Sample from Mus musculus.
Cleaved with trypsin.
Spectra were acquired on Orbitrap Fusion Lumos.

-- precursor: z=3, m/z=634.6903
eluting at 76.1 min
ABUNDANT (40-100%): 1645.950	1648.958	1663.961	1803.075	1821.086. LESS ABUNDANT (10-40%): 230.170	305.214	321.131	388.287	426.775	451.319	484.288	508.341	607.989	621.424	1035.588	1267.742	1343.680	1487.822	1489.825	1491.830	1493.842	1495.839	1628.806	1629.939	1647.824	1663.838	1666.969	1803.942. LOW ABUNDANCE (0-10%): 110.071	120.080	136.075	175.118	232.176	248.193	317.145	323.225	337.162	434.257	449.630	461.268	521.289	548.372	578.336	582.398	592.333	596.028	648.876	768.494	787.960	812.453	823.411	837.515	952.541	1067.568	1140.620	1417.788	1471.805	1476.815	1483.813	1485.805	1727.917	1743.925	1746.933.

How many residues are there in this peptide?
The peptide is 8 residues long.

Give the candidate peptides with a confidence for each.
(tmtpro)-K(tmtpro)DDS(ph)FLGK(tmtpro)
Estimated confidence: 99%

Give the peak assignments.
451.319 is y1+, 508.341 is y2+, 305.214 is intact tag, 484.288 is b3++, 426.775 is b2++, 621.424 is y3+, 592.333 is b5-H3PO4++, 952.541 is y6-H3PO4+, 837.515 is y5-H3PO4+, 768.494 is y4+, 648.876 is b6-H3PO4++, 1067.568 is y7-H3PO4+, 120.080 is imm. F

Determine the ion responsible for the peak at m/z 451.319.
Identity of m/z 451.319: y1+ - the last residue (K), charge 1+.